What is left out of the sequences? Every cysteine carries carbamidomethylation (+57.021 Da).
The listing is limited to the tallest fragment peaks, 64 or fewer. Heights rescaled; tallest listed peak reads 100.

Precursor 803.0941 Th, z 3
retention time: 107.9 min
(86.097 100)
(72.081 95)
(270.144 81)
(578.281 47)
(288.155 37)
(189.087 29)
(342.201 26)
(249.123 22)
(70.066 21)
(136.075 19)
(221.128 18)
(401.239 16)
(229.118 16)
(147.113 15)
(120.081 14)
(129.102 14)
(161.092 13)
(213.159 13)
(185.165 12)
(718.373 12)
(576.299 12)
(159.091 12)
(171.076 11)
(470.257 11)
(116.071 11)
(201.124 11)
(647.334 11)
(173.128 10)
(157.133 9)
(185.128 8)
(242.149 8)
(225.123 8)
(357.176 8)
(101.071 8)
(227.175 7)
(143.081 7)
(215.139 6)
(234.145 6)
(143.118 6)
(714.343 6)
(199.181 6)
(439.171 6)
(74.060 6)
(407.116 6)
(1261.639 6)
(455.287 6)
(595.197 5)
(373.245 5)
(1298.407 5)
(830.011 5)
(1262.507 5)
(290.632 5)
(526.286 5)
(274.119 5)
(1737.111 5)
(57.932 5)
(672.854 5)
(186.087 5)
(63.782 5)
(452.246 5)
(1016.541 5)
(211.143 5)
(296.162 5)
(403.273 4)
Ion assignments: 70.066 [imm P], 72.081 [imm V], 74.060 [y1^2+], 86.097 [imm L/I], 129.102 [y1-H2O], 143.081 [int. AA], 147.113 [y1], 157.133 [int. LA-CO], 159.091 [imm W], 161.092 [a2], 171.076 [b2-H2O], 185.128 [int. LA], 185.165 [int. VL-CO], 189.087 [b2], 199.181 [int. LL-CO], 201.124 [y2-NH3], 213.159 [int. VL], 227.175 [int. LL], 229.118 [int. ID], 270.144 [b3-H2O], 288.155 [b3], 373.245 [a4], 401.239 [b4], 439.171 [int. DWH], 470.257 [b5-H2O], 576.299 [y6], 647.334 [y7], 718.373 [y8]
Best hit: STVLSIDWHPNNVLLAAGTAEAK (fairly confident, 90%)
Modified residues: none
Theoretical neutral mass: 2406.2543 Da
Explained intensity: 65%
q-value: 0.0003
Organism: Cryptococcus neoformans
Order taken from the database: S1-T2, S5-L15, G18-A22

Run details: The biological material was derived from Cryptococcus neoformans VNI. Conditions of this sample: strain: clinical isolate 2807 (VNI); material: cytoplasmic protein extract of yeast cells; medium: minimal medium. Proteins were cut into peptides with trypsin. Spectra from Q Exactive HF.